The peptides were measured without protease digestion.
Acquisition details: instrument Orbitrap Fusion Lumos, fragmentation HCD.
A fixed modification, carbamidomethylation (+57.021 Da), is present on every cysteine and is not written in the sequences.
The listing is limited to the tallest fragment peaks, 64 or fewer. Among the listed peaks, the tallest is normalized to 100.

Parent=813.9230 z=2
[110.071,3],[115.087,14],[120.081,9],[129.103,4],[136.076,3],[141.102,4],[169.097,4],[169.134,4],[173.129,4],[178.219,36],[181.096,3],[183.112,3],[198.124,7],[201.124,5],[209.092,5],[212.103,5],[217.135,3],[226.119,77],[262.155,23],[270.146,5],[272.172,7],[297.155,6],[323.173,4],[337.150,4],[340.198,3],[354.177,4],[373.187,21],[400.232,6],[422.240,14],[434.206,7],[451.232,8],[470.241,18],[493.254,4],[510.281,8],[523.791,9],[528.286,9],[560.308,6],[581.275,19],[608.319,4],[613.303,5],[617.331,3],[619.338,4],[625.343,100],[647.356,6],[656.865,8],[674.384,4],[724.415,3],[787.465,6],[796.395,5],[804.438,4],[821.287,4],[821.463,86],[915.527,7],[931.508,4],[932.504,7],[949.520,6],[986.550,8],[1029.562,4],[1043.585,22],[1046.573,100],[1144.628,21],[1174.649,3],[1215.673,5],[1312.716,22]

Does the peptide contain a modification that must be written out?
Yes - cyclisation to pyroglutamate on the N-terminus.

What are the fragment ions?
120.081 = imm F, 181.096 = a2, 198.124 = int(PQ-CO), 209.092 = b2, 226.119 = int(PQ), 272.172 = y2, 323.173 = int(PQP), 354.177 = int(QPQ), 373.187 = int(FPQ), 400.232 = y3, 422.240 = int(PQPV), 451.232 = int(PQPQ), 470.241 = int(PFPQ), 510.281 = y4-H2O, 523.791 = y9++, 528.286 = y4, 581.275 = b5, 608.319 = y5-NH3, 625.343 = y5, 647.356 = int(PQPQPV), 724.415 = y6, 804.438 = y7-NH3, 821.463 = y7, 932.504 = y8-NH3, 949.520 = y8, 1029.562 = y9-NH3, 1046.573 = y9, 1174.649 = y10

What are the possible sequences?
[Gln->pyro-Glu]-QPFPQPQPVPQQRP [99%]